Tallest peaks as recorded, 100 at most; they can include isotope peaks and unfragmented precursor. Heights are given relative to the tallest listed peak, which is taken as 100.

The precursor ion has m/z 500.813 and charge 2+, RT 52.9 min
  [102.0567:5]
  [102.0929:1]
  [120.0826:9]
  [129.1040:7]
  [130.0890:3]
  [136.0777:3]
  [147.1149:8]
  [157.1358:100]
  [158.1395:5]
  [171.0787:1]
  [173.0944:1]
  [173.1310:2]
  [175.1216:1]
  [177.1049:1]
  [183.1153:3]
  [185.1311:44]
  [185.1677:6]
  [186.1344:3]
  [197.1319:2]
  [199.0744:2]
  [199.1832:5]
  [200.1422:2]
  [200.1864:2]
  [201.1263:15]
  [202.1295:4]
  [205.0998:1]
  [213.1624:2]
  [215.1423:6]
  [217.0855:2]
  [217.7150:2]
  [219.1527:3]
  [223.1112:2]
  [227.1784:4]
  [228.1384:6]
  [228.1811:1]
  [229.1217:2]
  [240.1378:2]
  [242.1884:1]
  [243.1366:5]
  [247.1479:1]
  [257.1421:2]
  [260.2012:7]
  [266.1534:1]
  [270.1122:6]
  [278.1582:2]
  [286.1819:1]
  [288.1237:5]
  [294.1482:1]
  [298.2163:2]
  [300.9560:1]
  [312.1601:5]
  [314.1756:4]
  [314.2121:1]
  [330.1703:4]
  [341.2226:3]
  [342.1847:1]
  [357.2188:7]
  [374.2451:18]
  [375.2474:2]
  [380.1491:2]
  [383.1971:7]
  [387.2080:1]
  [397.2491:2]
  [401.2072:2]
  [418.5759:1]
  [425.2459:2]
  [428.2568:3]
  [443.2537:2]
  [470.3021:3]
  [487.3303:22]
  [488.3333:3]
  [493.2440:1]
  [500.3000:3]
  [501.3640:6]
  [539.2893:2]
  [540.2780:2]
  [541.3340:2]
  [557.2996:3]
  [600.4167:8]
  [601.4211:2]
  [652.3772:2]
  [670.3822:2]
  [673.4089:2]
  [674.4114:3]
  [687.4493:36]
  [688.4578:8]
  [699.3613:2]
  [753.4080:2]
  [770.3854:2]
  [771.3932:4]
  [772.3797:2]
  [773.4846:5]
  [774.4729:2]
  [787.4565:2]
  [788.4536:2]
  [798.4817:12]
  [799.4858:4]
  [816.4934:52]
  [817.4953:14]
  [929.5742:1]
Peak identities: 102.0567 [imm. E]; 129.1040 [y(1)-H2O]; 130.0890 [y(1)-NH3]; 147.1149 [y(1)]; 157.1358 [a(2)]; 158.1395 [a(2) isotope]; 173.1310 [int(SI-CO)]; 183.1153 [int(SI-H2O)]; 185.1311 [b(2)]; 186.1344 [b(2) isotope]; 199.0744 [int(ES-H2O)]; 199.1832 [int(IL-CO)]; 200.1422 [int(LN-CO)]; 200.1864 [int(IL-CO) isotope]; 201.1263 [int(SI)]; 202.1295 [int(SI) isotope]; 215.1423 [int(LE-CO)]; 217.0855 [int(ES)]; 227.1784 [int(IL)]; 228.1384 [int(LN)]; 228.1811 [int(IL) isotope]; 242.1884 [y(2)-H2O]; 243.1366 [int(LE)]; 260.2012 [y(2)]; 286.1819 [a(3)]; 312.1601 [int(LES-H2O)]; 314.1756 [b(3)]; 314.2121 [int(SIL)]; 330.1703 [int(LES)]; 341.2226 [int(ILN)]; 357.2188 [y(3)-NH3]; 374.2451 [y(3)]; 375.2474 [y(3) isotope]; 383.1971 [b(4)-H2O]; 401.2072 [b(4)]; 428.2568 [int(SILN)]; 443.2537 [int(LESI)]; 470.3021 [y(4)-NH3]; 487.3303 [y(4)]; 488.3333 [y(4) isotope]; 600.4167 [y(5)]; 601.4211 [y(5) isotope]; 687.4493 [y(6)]; 688.4578 [y(6) isotope]; 798.4817 [y(7)-H2O]; 799.4858 [y(7)-H2O isotope]; 816.4934 [y(7)]; 817.4953 [y(7) isotope]; 929.5742 [y(8)]
Top hit: ALESILNLK
Probability correct: 99%
Mods: none
Formula: C45H81N11O14
Intensity explained: 79%
Backbone bonds with an ion: 8 of 8
Source protein: Methylenetetrahydrofolate--tRNA-(uracil-5-)-methyltransferase TrmFO (trmFO, A0AAW8RB94)
Location: 425-433
Neutral mass: 999.611 Da

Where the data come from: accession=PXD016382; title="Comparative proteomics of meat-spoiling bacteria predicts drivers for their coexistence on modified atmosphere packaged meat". Sample conditions: material: bacterial cells; medium: meat simulation medium; time: exponential growth phase. Peptides were generated by digestion with trypsin. Tandem mass spectra were obtained on Q Exactive HF-X by means of HCD fragmentation.